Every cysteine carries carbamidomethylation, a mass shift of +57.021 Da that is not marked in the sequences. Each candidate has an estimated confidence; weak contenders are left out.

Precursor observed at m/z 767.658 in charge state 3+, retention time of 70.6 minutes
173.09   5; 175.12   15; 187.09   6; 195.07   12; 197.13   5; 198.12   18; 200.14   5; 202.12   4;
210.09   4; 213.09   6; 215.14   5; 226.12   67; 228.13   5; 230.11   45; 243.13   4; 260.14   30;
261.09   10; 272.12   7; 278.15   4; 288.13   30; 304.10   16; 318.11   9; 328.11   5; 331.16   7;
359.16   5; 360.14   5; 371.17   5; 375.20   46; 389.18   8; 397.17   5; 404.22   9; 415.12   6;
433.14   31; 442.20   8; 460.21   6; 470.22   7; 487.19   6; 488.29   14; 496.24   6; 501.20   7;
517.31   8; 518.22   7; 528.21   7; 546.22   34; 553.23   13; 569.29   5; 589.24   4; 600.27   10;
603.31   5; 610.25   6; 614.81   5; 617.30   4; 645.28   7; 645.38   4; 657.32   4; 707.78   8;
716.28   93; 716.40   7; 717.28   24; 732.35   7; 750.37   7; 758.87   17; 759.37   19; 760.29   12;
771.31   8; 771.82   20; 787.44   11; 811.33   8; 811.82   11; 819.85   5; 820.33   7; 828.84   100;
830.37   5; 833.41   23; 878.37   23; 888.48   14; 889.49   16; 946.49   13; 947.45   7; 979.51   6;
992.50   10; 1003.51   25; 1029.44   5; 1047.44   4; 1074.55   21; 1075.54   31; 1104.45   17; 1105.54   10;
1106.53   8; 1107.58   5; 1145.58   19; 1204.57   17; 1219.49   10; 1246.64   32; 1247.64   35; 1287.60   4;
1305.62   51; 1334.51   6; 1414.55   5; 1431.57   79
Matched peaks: {"175.12": "y1+", "600.27": "y4+", "760.29": "y5+", "1047.44": "y8+", "1104.45": "y9+", "1219.49": "y10+", "610.25": "y10++", "1334.51": "y11+", "1431.57": "y12+", "716.28": "y12++", "828.84": "y14++", "878.37": "y15++", "304.10": "b3+", "433.14": "b4+", "546.22": "b5+", "645.28": "b6+", "1029.44": "y8-H2O+", "1414.55": "y12-NH3+", "707.78": "y12-NH3++", "771.31": "y13-H2O++", "771.82": "y13-NH3++", "820.33": "y14-NH3++", "415.12": "b4-H2O+", "528.21": "b5-H2O+", "518.22": "a5+", "318.11": "int GME", "328.11": "int PDD"}
Possible identities:
1. DGMELVPQPDDGTSVCQCHR, probability 0.99
Elemental formula: C91H145N29O35S3
Matched intensity: 37%
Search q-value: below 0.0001
Stretches of unproven order: D1-M3, P7-Q8, T13-V15, Q17-H19
Further peaks fit a co-eluting peptide: TWTAADTAAQITQR, 2+, precursor 767.38. Ions: b2+ 288.13, b3+ 389.18, y3+ 404.22, y4+ 517.31, y6+ 716.40, y7+ 787.44, y8+ 888.48, y9+ 1003.51, y10+ 1074.55, y11+ 1145.58, y12+ 1246.64

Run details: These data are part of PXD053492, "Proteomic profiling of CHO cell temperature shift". Organism of origin: Cricetulus griseus. Sample conditions: strain: CHO-K1 (monoclonal antibody producing); material: cells; medium: SFM-II; treatment: temperature shift to 31 °C. Proteins were digested with trypsin. Fragmentation: HCD; instrument: Orbitrap Eclipse.